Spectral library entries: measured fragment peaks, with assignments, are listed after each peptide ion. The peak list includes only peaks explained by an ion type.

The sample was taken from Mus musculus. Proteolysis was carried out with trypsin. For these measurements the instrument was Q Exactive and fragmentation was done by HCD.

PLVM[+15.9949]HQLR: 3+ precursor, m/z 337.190
70.066 100 immonium P
72.081 17 immonium V
84.045 8 immonium Q-17
86.097 51 immonium L/I
101.071 4 immonium Q
110.071 15 immonium H
112.087 9 immonium R-17
157.108 5 y1-18
158.092 11 y1-17
175.118 37 y1
183.148 17 a2
211.143 7 b2
270.191 15 y2-18
277.163 12 y4^2+
288.202 13 y2
315.859 4 precursor-64^3+
318.682 13 y5-64^2+
350.680 5 y5^2+
368.215 6 y6-64^2+
379.208 30 int HQL
399.234 3 y3-17
400.214 3 y6^2+
416.261 12 y3
553.319 14 y4
636.356 16 y5-64
700.354 3 y5
Probability: 0.99

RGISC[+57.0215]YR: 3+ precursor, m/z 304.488
86.097 86 immonium L/I
112.087 18 immonium R-17
133.043 29 immonium C(cam)
136.075 35 immonium Y
157.108 11 y1-18
158.092 20 y1-17
169.594 3 y2^2+
175.118 100 y1
186.134 10 a2
197.102 8 b2-17
198.621 2 b4-18^2+
214.129 53 b2
220.074 2 int SC[+57.0215]-28
241.095 4 y3-17^2+
248.069 5 int SC[+57.0215]
249.609 4 y3^2+
296.105 12 int C[+57.0215]Y-28
299.218 75 a3
321.155 17 y2-17
324.100 2 int C[+57.0215]Y
327.213 62 b3
338.181 79 y2
386.250 9 a4
396.234 13 b4-18
414.244 13 b4
481.185 11 y3-17
498.211 41 y3
567.233 10 y4-18
585.244 19 y4
Probability: 0.95